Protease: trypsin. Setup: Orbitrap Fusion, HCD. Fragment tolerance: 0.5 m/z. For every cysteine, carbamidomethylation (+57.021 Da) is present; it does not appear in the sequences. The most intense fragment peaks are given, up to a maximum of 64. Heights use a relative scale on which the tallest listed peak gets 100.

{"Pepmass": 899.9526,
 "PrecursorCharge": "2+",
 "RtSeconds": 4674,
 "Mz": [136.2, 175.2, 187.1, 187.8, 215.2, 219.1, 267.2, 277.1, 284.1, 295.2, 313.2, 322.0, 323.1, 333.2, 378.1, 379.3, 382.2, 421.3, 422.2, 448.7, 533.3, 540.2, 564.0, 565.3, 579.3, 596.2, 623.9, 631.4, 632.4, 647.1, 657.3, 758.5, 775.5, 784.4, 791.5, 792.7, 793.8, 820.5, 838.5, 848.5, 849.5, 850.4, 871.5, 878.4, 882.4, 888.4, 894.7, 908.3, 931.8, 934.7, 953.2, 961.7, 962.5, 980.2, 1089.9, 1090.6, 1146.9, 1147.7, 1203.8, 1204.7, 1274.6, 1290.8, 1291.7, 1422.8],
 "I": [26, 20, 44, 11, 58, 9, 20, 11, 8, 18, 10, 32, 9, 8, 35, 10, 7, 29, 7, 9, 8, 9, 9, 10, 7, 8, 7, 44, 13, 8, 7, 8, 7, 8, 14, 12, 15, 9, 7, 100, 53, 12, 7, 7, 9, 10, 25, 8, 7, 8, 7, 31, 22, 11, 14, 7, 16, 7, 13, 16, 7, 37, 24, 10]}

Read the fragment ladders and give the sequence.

Precursor (2+) at m/z 899.9526: neutral mass 1797.891 Da.

The y ions, taken from the C-terminus, build up from water plus a proton (19.018):
y1 175.2: +156.2 = R
y2 322.0: +146.8 = F
y3 421.3: +99.3 = V
y5 631.4: +210.1 = a gap consistent with L/I + P
y6 791.5: +160.1 = C(+57.02)
y7 848.5: +57.0 = G
y8 961.7: +113.2 = L/I
y10 1146.9: +185.2 = a gap consistent with A + N, or G + K/Q
y11 1203.8: +56.9 = G
y12 1290.8: +87.0 = S
From the last y ion up to MH+: 508.1 = an unread stretch

Reading the b ions from the N-terminus, with a proton (1.007) as the start:
b2 215.2: +214.2 = a gap consistent with D + V, or L/I + T
b3 378.1: +162.9 = Y
b5 596.2: +218.1 = a gap consistent with A + F, or A + M(+15.99), or M + S
b 838.5: +242.3 = a gap consistent with E + L/I, or K/Q + N

The complement of y 1290.8 lies 131.0 from b 378.1: M

Partial sequence: <gap 214.2>YMSG<gap 185.2>LGC<gap 210.1>VFR. Any L could be I.

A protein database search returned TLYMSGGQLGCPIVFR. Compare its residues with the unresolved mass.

TL accounts for the 214.2 gap (calc. 214.132).
GQ accounts for the 185.2 gap (calc. 185.080).
PI accounts for the 210.1 gap (calc. 210.137).
The peptide's calculated mass is 1797.891 Da.

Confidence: 99%
Annotated peaks:
imm Y 136.2
y(1) 175.2
a(2) 187.1
b(2) 215.2
y(2) 322.0
b(3) 378.1
b(3) iso1 379.3
y(3) 421.3
y(3) iso1 422.2
b(5)-NH3 579.3
b(5) 596.2
y(5) 631.4
y(5) iso1 632.4
y(6) 791.5
b(8)-H2O 820.5
b(8) 838.5
y(7) 848.5
y(7) iso1 849.5
y(8) 961.7
y(8) iso1 962.5
y(10) 1146.9
y(10) iso1 1147.7
y(11) 1203.8
y(12) 1290.8
y(12) iso1 1291.7